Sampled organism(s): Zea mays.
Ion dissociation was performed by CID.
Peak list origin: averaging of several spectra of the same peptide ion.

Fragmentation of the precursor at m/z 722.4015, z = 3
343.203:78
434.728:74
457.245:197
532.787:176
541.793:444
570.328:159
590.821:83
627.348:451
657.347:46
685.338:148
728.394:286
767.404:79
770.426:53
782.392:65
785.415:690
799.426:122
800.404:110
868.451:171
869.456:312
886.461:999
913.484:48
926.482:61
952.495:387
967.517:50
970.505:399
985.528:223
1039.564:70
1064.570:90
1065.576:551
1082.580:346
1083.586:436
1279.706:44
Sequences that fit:
1. AVFMVHLATIPVTGTGINPAR (prob. 99%)
Modified residues: none; Chemical formula: C98H161N27O26S; Explained intensity: 93%; Bonds covered: 12 of 20
Peak annotations: 343.203 is y3, 434.728 is y9-H2O^2, 457.245 is y4, 532.787 is y11-H2O^2, 541.793 is y11^2, 570.328 is y5, 590.821 is b11^2, 627.348 is y6, 657.347 is a6, 685.338 is b6, 728.394 is y7, 767.404 is y8-H2O, 785.415 is y8, 868.451 is y9-H2O, 869.456 is b8, 886.461 is y9, 952.495 is b9-H2O, 967.517 is y10-H2O, 970.505 is b9, 985.528 is y10, 1064.570 is y11-H2O, 1065.576 is b10-H2O, 1082.580 is y11, 1083.586 is b10, 1279.706 is b12